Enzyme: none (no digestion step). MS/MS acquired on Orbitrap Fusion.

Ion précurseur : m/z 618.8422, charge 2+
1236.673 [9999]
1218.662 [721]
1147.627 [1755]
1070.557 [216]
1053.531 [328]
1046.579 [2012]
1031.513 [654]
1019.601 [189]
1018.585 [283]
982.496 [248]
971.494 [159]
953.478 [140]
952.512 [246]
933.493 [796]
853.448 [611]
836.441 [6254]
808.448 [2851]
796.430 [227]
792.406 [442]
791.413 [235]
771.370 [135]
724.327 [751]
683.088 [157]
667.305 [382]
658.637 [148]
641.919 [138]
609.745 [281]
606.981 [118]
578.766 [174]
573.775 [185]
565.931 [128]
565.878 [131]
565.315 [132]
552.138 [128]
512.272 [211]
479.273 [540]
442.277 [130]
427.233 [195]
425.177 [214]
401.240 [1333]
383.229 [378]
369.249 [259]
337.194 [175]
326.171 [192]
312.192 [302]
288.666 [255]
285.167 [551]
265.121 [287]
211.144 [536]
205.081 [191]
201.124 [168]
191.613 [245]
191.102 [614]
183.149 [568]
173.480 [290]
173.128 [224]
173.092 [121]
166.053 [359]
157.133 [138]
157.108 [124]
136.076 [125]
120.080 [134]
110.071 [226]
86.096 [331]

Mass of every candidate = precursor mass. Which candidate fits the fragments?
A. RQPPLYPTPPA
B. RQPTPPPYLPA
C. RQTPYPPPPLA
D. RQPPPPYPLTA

D, i.e. RQPPPPYPLTA. How many b and y ions does each candidate match? 4 for A, 3 for B, 3 for C and 11 for D.

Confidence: 99%
Assigned peaks: imm(L/I) = 86.10; imm(Y) = 136.08; y2-H2O = 173.09; y2 = 191.10; b2 = 285.17; b5++ = 288.67; int PLT = 312.19; b6++ = 337.19; y4-H2O = 383.23; y4 = 401.24; b4 = 479.27; b10-H2O++ = 565.32; a7 = 808.45; b7 = 836.44; b8 = 933.49; y9 = 952.51; a9 = 1018.59; b9 = 1046.58; b10 = 1147.63; precursor = 1236.67